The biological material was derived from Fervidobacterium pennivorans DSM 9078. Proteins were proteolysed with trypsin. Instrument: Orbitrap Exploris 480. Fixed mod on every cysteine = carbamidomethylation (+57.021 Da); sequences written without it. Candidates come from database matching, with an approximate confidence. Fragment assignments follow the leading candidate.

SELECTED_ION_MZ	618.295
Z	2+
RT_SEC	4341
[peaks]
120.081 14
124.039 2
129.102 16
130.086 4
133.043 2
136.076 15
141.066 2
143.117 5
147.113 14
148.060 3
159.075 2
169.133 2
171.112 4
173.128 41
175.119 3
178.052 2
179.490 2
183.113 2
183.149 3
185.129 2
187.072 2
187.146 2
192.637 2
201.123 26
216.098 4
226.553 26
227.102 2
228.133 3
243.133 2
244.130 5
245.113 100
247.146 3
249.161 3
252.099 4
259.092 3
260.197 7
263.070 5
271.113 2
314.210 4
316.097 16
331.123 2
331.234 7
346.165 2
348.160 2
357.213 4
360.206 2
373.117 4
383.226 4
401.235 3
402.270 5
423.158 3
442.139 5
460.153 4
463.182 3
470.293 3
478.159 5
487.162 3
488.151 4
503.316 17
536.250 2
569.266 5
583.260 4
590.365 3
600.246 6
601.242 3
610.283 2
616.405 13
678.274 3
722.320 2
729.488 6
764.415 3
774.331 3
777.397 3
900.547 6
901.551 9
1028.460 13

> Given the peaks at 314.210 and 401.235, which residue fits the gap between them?
Spacing 87.025 -> serine (S), residue mass 87.032.

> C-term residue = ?
E = glutamate.

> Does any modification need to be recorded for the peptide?
Yes, report oxidation on M6.

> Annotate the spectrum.
y1 148.060
y2 245.113
y3 346.165
b2 201.123
b3 314.210
b4 401.235
y2-H2O 227.102
b2-H2O 183.113
b4-H2O 383.226
a2 173.128
internal-DNT 331.123
internal-SLM(+15.99) 348.160
internal-SLM(+15.99)D 463.182
internal-M(+15.99)DNT 478.159

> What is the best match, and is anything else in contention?
SILSLM(+15.99)DNTPE
Reliability: very strong
Alternatives: none

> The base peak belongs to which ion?
Ion: y2. m/z: 245.113. Corresponds to the last 2 residues (PE), charge 1+.

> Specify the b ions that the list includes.
b2, b3 and b4.

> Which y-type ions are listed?
y1, y2 and y3.

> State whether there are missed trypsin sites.
No missed cleavages.